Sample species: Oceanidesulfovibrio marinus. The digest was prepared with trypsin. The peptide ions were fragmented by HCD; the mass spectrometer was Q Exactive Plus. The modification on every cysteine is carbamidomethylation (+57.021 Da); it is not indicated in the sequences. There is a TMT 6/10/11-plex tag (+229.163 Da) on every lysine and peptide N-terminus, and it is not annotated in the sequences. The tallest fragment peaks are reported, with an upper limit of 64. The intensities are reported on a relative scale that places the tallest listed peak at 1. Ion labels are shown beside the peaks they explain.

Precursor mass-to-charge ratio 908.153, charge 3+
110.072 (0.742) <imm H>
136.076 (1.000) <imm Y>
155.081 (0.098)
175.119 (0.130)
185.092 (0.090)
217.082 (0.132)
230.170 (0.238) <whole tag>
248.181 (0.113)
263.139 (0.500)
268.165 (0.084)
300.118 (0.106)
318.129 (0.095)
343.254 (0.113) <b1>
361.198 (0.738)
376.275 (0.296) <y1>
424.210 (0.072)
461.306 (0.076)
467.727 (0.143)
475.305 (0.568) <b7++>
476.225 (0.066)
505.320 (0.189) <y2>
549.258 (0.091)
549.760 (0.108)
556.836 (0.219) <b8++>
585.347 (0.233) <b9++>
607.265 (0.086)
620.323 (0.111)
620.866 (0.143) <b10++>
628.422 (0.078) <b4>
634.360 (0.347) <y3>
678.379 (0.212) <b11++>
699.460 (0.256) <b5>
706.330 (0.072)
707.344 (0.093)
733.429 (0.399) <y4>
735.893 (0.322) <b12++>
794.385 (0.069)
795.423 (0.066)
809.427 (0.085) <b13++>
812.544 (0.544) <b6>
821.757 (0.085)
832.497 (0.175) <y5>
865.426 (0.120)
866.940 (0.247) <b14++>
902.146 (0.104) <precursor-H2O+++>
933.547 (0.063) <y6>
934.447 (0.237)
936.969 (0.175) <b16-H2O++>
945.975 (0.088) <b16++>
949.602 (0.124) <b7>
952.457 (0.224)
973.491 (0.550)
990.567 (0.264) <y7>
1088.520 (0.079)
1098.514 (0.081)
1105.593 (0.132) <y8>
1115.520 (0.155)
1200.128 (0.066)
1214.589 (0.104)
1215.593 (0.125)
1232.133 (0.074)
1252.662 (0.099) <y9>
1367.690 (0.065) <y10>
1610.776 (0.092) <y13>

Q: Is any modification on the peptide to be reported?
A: No modification to report.

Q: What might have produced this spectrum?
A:
1. LALTALHYGADDFDGTVVEEK - 99%

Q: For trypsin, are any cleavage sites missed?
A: Missed sites: 0.